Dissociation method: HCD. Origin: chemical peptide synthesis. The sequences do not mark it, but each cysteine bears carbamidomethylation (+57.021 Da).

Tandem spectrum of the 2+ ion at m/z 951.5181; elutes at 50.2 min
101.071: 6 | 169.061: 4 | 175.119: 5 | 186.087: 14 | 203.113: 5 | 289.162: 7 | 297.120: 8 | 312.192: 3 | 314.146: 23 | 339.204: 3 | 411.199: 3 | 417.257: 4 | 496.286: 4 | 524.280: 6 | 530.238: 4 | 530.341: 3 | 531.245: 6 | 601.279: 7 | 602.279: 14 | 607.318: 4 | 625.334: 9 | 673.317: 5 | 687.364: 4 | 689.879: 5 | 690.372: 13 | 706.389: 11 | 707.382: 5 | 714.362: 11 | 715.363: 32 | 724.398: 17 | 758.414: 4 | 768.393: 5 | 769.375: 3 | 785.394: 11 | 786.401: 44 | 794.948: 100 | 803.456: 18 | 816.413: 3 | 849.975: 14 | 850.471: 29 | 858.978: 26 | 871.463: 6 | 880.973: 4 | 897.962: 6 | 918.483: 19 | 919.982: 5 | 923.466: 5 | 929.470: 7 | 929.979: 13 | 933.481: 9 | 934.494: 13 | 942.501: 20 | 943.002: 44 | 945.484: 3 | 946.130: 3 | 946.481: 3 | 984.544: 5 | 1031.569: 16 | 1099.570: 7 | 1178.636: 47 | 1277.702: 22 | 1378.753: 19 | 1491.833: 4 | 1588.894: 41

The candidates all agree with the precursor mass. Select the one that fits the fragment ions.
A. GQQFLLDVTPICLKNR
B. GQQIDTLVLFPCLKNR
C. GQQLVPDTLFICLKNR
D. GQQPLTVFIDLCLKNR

D, peptide GQQPLTVFIDLCLKNR. Matching the b and y ions to the spectrum gives 12 for A, 11 for B, 12 for C and 25 for D.

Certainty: secure, 99%
Annotation: y1 +R (175.12), y2 +N (289.16), y3 +K (417.26), y4 +L (530.34), y5 +C (690.37), y6 +L (803.46), y7 +D (918.48), y8 +I (1031.57), y9 +F (1178.64), y10 +V (1277.70), y11 +T (1378.75), y11++ (689.88), y12 +L (1491.83), y13 +P (1588.89), y13++ (794.95), y14++ +Q (858.98), b2 +GQ (186.09), b3 +Q (314.15), b4 +P (411.20), b5 +L (524.28), b6 +T (625.33), b7 +V (724.40), b8 +F (871.46), b9 +I (984.54), b10 +D (1099.57), y14-H2O++ (849.98), y14-NH3++ (850.47), b2-NH3 (169.06), b3-NH3 (297.12), b6-H2O (607.32), b7-H2O (706.39), a5 (496.29), p-NH3++ (943.00), PLT internal (312.19), QPL internal (339.20), Q immonium (101.07)